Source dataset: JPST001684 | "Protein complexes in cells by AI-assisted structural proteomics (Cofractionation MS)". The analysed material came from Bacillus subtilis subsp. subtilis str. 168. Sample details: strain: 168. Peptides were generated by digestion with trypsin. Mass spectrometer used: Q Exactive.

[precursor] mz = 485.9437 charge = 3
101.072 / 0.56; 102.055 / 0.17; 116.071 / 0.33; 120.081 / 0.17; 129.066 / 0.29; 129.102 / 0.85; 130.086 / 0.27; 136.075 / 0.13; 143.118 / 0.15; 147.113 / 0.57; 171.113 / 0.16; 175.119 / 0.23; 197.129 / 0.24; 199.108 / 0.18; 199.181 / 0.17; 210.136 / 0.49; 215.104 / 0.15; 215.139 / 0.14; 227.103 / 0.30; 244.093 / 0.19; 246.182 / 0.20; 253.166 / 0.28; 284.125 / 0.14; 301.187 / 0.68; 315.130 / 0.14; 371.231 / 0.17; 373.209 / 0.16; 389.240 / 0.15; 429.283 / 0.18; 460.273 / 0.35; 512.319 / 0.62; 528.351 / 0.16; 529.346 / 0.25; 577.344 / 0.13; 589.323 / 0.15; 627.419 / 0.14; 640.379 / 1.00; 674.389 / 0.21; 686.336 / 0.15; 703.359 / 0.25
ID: LRLEQLNEAE(me)VK
Confidence: 0.90
Mods: methylation on E10; Molecular formula: C63H110N18O21; Calculated monoisotopic mass: 1454.8093 Da; Precursor error: -0.0 ppm; Intensity explained: 52%; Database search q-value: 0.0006; Protein match: Repressor Rok (rok, O34857); Position in protein: 10-21; Taxon: Bacillus subtilis; Measured neutral mass: 1454.809 Da; Order taken from the database: L1-E4
Interpreted peaks: b5 = 640.379; y1-H2O = 129.102; b4 = 512.319; y1 = 147.113; imm. Q = 101.072; y4 = 460.273; b2-NH3 = 253.166; y1-NH3 = 130.086; y6 = 703.359; y2 = 246.182; imm. E = 102.055; y3-H2O = 371.231; y5 = 589.323; y6-NH3 = 686.336; y3 = 389.240; internal NEA = 315.130